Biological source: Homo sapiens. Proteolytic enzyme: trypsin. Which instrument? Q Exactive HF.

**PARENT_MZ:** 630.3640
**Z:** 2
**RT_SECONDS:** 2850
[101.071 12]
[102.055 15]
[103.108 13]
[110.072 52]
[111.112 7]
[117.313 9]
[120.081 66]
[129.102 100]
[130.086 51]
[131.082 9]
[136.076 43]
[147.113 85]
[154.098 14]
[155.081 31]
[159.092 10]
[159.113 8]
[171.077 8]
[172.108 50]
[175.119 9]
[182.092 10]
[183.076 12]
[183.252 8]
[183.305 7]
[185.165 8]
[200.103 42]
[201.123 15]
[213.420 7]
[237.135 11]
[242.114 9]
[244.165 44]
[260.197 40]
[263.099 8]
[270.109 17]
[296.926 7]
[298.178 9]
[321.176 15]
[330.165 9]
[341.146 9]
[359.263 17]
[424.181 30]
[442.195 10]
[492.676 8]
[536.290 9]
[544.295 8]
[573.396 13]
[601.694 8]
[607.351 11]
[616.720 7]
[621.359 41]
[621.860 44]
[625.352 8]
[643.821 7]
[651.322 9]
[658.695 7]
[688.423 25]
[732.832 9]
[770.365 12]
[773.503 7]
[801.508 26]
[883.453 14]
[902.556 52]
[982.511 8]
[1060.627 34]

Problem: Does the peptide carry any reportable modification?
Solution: No.

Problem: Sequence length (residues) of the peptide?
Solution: Residue count: 12.

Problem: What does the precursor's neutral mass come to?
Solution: 1258.713 Da [(m/z − 1.00728) × 2].

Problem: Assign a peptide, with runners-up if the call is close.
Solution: QASATLDTLVLK
Conf.: confident, 99%
Close rivals: none in contention

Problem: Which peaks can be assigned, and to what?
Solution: 129.102 y1-H2O; 147.113 y1; 902.556 y8; 130.086 y1-NH3; 172.108 a2; 621.860 prec-H2O^2 M+1; 200.103 b2; 621.359 prec-H2O^2; 260.197 y2; 1060.627 y10; 801.508 y7; 688.423 y6; 270.109 b3-NH3; 359.263 y3; 883.453 b9-H2O; 573.396 y5; 770.365 b8-H2O; 101.071 a1; 183.076 b2-NH3; 442.195 b5-NH3; 182.092 b2-H2O; 330.165 TLD internal; 341.146 b4-NH3; 982.511 b10-H2O

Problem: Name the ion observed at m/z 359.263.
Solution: That peak, m/z 359.263, is y3: the last 3 residues (VLK), charge 1+.

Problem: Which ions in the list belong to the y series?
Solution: y1, y2, y3, y5, y6, y7, y8 and y10.

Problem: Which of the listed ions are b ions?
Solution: b2.